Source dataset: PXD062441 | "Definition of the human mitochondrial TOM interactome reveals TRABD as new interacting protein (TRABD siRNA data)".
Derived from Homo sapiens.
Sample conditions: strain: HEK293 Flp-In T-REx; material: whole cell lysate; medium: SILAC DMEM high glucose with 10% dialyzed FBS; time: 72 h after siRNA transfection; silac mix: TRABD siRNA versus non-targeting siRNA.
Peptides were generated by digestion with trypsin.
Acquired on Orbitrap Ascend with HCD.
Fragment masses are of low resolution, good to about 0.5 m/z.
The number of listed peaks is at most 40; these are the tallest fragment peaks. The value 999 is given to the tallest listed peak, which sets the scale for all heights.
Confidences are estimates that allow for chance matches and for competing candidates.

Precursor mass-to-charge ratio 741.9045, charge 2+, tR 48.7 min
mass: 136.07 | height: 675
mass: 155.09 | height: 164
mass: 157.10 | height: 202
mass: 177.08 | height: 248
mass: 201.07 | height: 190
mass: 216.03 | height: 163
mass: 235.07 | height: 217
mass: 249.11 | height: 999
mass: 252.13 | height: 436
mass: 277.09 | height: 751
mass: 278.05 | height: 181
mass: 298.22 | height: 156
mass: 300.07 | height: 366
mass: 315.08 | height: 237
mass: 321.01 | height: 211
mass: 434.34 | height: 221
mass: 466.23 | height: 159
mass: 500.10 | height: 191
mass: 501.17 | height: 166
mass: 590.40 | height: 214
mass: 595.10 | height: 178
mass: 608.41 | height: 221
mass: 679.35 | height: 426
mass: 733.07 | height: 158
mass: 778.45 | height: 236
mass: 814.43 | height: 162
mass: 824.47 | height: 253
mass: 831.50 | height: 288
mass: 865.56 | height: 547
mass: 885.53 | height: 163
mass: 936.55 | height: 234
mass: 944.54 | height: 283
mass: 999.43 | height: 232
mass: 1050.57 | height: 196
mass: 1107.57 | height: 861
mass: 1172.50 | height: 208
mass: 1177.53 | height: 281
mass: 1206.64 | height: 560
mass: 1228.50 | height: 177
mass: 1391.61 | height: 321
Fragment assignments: 136.07: Imm-Y; 155.09: y1; 235.07: y2-NH3; 249.11: a2; 252.13: y2; 277.09: b2; 590.40: a6 or y5-H2O; 608.41: y5; 679.35: y6; 733.07: prec-H2O^2; 778.45: y7; 865.56: y8; 936.55: y9; 1050.57: y10; 1107.57: y11; 1206.64: y12
Top candidate: IYVGNASVAQDIPK[+8.0142] (0.99)
Modifications: a heavy SILAC label on K14
Chemical formula: C60[13C]6H107N15[15N]2O21
Precursor mass error: -1.7 ppm
Intensity explained: 57%
Backbone bonds with an ion: 10 of 13
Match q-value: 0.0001
Protein match: Dual specificity protein phosphatase 3 (DUSP3, P51452)
Location: 37-50
Species: Homo sapiens
Observed mass: 1481.794 Da